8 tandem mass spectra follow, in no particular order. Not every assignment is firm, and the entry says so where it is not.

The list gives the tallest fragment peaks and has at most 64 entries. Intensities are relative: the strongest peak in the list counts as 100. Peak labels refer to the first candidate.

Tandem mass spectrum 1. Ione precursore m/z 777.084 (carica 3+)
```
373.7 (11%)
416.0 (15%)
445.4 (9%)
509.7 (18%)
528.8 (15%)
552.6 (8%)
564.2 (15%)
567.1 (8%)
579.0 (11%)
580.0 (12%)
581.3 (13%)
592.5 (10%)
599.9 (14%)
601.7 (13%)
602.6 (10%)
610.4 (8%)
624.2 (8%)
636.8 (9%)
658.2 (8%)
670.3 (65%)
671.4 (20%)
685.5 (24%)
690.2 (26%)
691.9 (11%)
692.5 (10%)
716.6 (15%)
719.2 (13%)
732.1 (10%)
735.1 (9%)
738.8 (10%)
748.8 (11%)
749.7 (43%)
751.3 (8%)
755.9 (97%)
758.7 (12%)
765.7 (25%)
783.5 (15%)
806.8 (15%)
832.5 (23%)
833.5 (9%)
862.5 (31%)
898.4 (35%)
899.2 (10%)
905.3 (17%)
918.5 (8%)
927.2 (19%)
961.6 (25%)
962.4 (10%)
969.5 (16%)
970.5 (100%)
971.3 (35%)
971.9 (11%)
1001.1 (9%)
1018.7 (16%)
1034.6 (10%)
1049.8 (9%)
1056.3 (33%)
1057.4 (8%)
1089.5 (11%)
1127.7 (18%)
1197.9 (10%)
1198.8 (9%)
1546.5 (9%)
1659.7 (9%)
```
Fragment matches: 445.4 -> y_5, 670.3 -> y_7, 783.5 -> y_8, 898.4 -> y_9, 969.5 -> y_10, 1056.3 -> y_11, 528.8 -> y_11²⁺, 1127.7 -> y_12, 564.2 -> y_12²⁺, 599.9 -> y_13²⁺, 691.9 -> y_15²⁺, 749.7 -> y_16²⁺, 862.5 -> y_18²⁺, 927.2 -> y_19²⁺, 970.5 -> y_20²⁺, 1034.6 -> y_21²⁺, 690.2 -> y_21³⁺, 832.5 -> b_7, 509.7 -> b_9²⁺, 601.7 -> b_11²⁺, 716.6 -> b_14²⁺, 1659.7 -> b_16, 1049.8 -> b_21²⁺, 961.6 -> y_20-H2O²⁺, 719.2 -> b_6 or b_22³⁺, 671.4 -> y_7 iso1, 833.5 -> b_7 iso1, 899.2 -> y_9 iso1, 1057.4 -> y_11 iso1
Putative IDs:
1. M[Oxidation]NKSELIDAIAASADIPKAAAGR | 99%
Calculated mass: 2328.2107 Da | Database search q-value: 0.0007 | Stretches of unproven order: M1-N2, P17-K18, G22-R23

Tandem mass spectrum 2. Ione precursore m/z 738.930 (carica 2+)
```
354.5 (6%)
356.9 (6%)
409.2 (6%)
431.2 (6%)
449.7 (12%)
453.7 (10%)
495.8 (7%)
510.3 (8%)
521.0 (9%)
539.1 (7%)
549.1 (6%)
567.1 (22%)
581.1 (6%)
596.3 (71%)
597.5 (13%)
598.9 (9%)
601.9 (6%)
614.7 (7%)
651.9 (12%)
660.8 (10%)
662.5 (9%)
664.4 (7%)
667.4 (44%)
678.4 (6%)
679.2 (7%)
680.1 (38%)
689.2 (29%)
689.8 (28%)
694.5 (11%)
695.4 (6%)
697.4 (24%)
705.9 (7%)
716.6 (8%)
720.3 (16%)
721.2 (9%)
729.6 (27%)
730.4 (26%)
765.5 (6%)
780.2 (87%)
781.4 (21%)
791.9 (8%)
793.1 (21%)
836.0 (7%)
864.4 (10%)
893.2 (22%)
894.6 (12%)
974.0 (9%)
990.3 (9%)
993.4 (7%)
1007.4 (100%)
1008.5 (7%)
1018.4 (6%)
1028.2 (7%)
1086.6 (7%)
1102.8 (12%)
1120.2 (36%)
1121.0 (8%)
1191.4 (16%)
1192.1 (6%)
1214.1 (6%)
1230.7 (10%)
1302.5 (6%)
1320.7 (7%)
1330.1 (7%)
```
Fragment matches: 667.4 -> y_6, 780.2 -> y_7, 893.2 -> y_8, 1007.4 -> y_9, 1120.2 -> y_10, 1191.4 -> y_11, 1320.7 -> y_12, 660.8 -> y_12²⁺, 689.2 -> y_13²⁺, 356.9 -> b_4, 697.4 -> b_7, 1028.2 -> b_10, 431.2 -> y_4-H2O, 990.3 -> y_9-NH3, 651.9 -> y_12-H2O²⁺, 567.1 -> b_6-NH3, 679.2 -> b_7-H2O, 864.4 -> b_9-NH3, 596.3 -> y_5 or y_11²⁺, 680.1 -> b_7-NH3 or y_13-H2O²⁺, 729.6 -> precursor-H2O²⁺, 781.4 -> y_7 iso1, 1008.5 -> y_9 iso1
Putative IDs:
1. VGEALNLLAFSSKK | 99%
Calculated mass: 1475.8348 Da | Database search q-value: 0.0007 | Stretches of unproven order: A9-F10, S11-K14

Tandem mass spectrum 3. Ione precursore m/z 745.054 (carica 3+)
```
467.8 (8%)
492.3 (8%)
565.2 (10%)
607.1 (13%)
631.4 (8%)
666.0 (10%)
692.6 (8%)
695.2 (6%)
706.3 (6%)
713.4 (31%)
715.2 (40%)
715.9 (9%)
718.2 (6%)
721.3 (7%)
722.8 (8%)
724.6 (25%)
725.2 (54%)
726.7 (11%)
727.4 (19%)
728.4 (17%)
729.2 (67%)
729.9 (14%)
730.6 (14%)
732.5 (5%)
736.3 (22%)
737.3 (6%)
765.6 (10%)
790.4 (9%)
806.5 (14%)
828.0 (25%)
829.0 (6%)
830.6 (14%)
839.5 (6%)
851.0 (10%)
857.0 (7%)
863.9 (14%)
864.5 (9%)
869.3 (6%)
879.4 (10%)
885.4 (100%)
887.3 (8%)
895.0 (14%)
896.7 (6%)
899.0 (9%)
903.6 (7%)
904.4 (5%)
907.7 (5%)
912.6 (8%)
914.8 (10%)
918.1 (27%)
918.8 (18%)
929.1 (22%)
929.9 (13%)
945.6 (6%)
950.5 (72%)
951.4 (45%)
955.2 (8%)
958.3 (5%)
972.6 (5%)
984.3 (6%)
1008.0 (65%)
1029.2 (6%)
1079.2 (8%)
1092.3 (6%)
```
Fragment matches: 565.2 -> y_10²⁺, 729.2 -> y_13²⁺, 830.6 -> b_16²⁺, 895.0 -> b_17²⁺, 1008.0 -> b_19²⁺
Putative IDs:
1. AGHQDVPADDVIIEKAEIIEA | 40%

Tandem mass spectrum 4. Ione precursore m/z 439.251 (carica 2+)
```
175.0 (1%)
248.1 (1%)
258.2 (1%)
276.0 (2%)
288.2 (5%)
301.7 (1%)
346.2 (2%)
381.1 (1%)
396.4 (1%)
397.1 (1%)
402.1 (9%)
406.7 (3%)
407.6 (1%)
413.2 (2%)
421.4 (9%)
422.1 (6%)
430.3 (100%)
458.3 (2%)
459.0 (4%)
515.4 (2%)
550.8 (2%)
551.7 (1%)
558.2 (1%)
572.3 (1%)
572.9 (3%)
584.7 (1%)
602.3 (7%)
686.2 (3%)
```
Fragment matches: 288.2 -> y_2, 402.1 -> y_3, 602.3 -> y_5, 276.0 -> b_2, 458.3 -> b_4-H2O, 686.2 -> b_6-NH3, 430.3 -> precursor-H2O²⁺
Putative IDs:
1. QFSLNLR | 90%
Calculated mass: 876.4818 Da | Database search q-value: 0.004 | Stretches of unproven order: Q1-F2, S3-L4, L6-R7

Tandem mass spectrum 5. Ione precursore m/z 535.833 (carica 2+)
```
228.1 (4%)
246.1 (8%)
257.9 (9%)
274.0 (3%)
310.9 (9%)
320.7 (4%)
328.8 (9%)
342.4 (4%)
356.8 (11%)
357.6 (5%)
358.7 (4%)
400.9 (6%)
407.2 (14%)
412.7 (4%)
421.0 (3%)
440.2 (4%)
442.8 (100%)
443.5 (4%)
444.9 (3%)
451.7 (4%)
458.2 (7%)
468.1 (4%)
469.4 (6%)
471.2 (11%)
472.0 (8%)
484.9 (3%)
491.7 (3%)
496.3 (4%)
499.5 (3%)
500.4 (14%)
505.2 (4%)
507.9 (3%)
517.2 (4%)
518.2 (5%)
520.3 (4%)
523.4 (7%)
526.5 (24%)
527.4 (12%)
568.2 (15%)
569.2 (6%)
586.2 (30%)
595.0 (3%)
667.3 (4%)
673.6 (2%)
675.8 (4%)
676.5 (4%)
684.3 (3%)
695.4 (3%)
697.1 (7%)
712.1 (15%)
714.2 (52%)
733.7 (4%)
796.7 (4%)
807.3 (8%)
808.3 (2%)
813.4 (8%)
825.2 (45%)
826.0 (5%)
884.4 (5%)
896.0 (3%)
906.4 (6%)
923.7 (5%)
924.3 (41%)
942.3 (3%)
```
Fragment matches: 246.1 -> y_2, 458.2 -> y_4, 586.2 -> y_5, 813.4 -> y_7, 407.2 -> y_7²⁺, 471.2 -> y_8²⁺, 228.1 -> y_2-H2O, 568.2 -> y_5-H2O, 526.5 -> precursor-H2O²⁺, 569.2 -> y_5-H2O iso1
Putative IDs:
1. QQNIKVLAR isolated at M+1 | 45%

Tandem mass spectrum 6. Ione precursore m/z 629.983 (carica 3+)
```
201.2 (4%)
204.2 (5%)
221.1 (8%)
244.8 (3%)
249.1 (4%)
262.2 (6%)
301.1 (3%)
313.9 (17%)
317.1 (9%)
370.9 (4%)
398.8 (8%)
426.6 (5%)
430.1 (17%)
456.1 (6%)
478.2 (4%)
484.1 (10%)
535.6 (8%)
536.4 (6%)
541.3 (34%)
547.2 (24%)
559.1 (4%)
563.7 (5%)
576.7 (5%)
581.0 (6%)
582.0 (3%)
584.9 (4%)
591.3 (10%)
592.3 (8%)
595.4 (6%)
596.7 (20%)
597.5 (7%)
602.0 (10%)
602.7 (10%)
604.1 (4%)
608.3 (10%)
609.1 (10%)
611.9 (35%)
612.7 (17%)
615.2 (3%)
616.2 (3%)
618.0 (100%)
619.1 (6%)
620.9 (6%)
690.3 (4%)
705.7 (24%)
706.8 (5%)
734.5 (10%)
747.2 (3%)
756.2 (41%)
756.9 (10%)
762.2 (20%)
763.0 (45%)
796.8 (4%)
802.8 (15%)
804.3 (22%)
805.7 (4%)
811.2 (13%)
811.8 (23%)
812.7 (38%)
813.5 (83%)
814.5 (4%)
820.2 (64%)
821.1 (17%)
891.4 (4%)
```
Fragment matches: no assignments
Putative IDs: unidentified

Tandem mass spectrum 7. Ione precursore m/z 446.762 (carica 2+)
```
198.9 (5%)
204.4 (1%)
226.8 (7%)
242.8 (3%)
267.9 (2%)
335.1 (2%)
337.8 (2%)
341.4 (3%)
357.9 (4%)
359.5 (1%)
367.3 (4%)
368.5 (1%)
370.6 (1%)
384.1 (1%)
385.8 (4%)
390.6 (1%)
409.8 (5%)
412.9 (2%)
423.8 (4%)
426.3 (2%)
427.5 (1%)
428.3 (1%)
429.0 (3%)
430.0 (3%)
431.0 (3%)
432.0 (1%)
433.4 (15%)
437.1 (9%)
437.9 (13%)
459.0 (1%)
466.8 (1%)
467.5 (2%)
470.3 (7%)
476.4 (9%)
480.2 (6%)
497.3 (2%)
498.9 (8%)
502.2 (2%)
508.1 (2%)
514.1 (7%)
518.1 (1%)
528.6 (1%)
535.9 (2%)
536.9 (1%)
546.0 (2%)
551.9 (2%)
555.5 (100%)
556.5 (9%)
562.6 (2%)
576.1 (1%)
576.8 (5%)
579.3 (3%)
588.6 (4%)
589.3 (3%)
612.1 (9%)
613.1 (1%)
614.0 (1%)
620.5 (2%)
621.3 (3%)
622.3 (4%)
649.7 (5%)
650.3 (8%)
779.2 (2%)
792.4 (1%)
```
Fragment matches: no assignments
Putative IDs: unknown

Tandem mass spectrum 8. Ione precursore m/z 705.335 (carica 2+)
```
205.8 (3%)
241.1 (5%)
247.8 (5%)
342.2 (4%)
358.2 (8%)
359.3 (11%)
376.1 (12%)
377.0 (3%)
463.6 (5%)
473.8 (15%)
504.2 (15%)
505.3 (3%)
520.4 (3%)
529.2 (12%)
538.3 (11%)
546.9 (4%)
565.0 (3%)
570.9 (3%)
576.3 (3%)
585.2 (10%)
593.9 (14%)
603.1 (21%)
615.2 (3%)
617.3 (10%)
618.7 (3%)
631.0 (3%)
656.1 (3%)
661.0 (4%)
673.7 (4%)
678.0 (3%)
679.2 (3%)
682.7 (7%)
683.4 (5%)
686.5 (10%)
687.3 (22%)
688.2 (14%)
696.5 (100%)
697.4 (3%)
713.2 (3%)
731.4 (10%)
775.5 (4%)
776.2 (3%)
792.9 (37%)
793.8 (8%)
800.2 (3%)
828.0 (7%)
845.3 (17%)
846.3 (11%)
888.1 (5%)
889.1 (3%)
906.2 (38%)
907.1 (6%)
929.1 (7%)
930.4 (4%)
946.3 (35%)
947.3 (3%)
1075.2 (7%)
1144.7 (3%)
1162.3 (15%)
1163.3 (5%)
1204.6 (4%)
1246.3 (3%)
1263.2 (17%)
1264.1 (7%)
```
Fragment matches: no assignments
Putative IDs: unidentified

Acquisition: Protease: trypsin. Precursors were fragmented using CID; instrument: LTQ Orbitrap. Fragment tolerance: 0.5 m/z.